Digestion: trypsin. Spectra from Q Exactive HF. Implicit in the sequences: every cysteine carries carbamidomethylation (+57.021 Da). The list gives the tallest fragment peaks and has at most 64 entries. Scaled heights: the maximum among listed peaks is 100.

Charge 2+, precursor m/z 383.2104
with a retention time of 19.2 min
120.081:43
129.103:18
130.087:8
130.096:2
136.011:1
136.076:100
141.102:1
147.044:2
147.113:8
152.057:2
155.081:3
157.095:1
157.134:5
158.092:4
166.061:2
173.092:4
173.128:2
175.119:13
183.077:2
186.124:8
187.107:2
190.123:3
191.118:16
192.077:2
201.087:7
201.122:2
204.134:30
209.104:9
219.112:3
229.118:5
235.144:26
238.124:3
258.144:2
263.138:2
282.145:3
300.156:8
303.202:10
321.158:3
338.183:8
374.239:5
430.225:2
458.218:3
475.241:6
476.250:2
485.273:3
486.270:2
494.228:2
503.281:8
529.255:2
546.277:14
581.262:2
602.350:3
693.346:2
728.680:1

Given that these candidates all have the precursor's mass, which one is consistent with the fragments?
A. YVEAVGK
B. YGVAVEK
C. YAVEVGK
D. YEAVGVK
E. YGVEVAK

A, sequence YVEAVGK.

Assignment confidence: 99%
Ion assignments: [(147.113, "y1"), (204.134, "y2"), (303.202, "y3"), (374.239, "y4"), (503.281, "y5"), (602.350, "y6"), (263.138, "b2"), (129.103, "y1-H2O"), (130.087, "y1-NH3"), (186.124, "y2-H2O"), (187.107, "y2-NH3"), (485.273, "y5-H2O"), (235.144, "a2"), (157.095, "internal VG"), (173.092, "internal EA-CO"), (183.077, "internal EA-H2O"), (201.087, "internal EA"), (201.122, "internal VE-CO"), (229.118, "internal VE"), (282.145, "internal VEA-H2O"), (300.156, "internal VEA"), (136.076, "Y immonium")]